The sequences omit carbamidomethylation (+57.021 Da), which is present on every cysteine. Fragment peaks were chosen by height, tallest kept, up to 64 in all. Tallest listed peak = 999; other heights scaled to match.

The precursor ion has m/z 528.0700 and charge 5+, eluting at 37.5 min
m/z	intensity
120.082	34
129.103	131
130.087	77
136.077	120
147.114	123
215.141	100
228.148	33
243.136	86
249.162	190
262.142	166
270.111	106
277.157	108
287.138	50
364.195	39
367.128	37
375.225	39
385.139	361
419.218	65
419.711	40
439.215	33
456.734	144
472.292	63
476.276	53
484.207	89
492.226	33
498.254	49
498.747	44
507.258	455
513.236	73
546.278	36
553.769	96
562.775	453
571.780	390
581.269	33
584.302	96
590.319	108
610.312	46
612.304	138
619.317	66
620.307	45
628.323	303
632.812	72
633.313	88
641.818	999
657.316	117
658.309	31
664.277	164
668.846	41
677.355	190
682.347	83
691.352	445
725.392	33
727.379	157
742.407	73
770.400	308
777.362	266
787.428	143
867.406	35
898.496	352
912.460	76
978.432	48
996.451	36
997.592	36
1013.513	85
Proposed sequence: ARWDQLKPGDDVIETGQHNTLDK
Match probability: 99%
Mods: none | Molecular formula: C113H178N34O39 | Precursor error: +5.5 ppm | Intensity explained: 76% | Backbone bonds with an ion: 16 of 22 | Species: Homo sapiens | Measured neutral mass: 2635.314 Da | Residues whose order the peaks leave open: A1-R2, W3-Q5, P8-D10, G16-Q17
Annotation: 129.103 [y(1)-H2O] | 130.087 [y(1)-NH3] | 147.114 [y(1)] | 215.141 [internal TL] | 228.148 [b(2)] | 243.136 [internal IE] | 262.142 [y(2)] | 270.111 [internal PGD] | 287.138 [internal TGQ] | 364.195 [y(6)++] | 375.225 [y(3)] | 385.139 [internal PGDD] | 419.218 [y(11)+++] | 419.711 [y(7)-NH3++] | 456.734 [y(8)++] | 476.276 [y(4)] | 484.207 [internal PGDDV] | 498.254 [y(9)-H2O++] | 498.747 [y(9)-NH3++] | 507.258 [y(9)++] | 562.775 [y(10)-H2O++] | 571.780 [y(10)++] | 584.302 [b(10)++] | 590.319 [y(5)] | 619.317 [y(11)-H2O++] | 628.323 [y(11)++] | 632.812 [b(11)-H2O++] | 633.313 [b(11)-H2O++ iso1] | 641.818 [b(11)++] | 657.316 [b(5)] | 668.846 [y(12)-H2O++] | 682.347 [b(12)-H2O++] | 691.352 [b(12)++] | 727.379 [y(6)] | 742.407 [a(6)] | 770.400 [b(6)] | 898.496 [b(7)] | 912.460 [y(8)] | 1013.513 [y(9)]

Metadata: Material from Homo sapiens was analysed. The enzyme used for digestion was trypsin. The peptide ions were fragmented by HCD.